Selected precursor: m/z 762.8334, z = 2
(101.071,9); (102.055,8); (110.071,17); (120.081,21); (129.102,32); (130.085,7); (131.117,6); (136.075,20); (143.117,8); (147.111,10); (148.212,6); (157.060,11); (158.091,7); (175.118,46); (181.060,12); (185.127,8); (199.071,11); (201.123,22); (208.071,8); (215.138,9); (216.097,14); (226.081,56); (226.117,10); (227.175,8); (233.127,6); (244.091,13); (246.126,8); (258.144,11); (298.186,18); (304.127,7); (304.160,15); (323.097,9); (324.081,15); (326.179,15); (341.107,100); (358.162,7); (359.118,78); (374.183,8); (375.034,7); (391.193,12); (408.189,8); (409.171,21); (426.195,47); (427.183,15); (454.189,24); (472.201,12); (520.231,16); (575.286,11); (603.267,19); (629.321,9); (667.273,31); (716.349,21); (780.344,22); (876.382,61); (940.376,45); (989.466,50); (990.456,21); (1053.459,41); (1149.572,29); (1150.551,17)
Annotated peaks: y1 = 175.118 | y2 = 304.160 | y3 = 391.193 | y4 = 520.231 | y5 = 667.273 | y6 = 780.344 | y7 = 940.376 | y8 = 1053.459 | b2 = 244.091 | b3 = 359.118 | b4 = 472.201 | y1-NH3 = 158.091 | y5-CH4SO = 603.267 | y6-CH4SO = 716.349 | y7-CH4SO = 876.382 | y8-CH4SO = 989.466 | b2-H2O = 226.081 | b3-H2O = 341.107 | b4-H2O = 454.189 | a1 = 102.055 | a2 = 216.097 | internal-IL = 227.175
Best match: ENDILC(+57.02)LM(+15.99)ESER, probability 99%
Modifications: carbamidomethylation on C6 and oxidation on M8
Calculated monoisotopic mass: 1523.6596 Da
Precursor error: -4.8 ppm
Cleavages seen: 10 of 11
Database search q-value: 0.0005
Source protein: Ribosomal 40S subunit protein S28B (DASC09_003420, A0AAV5QEH0)
Order taken from the database: E1-N2

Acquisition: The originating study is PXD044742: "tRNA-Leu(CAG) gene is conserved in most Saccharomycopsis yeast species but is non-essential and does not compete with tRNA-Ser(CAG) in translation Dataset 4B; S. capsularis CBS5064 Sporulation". The biological material was derived from Saccharomycopsis capsularis. Experimental condition: strain: CBS 5064; material: cells; treatment: sporulation conditions; medium: YM agar; time: 24 days at 25 °C. The proteins underwent trypsin digestion. Instrument: Q Exactive; fragmentation: HCD.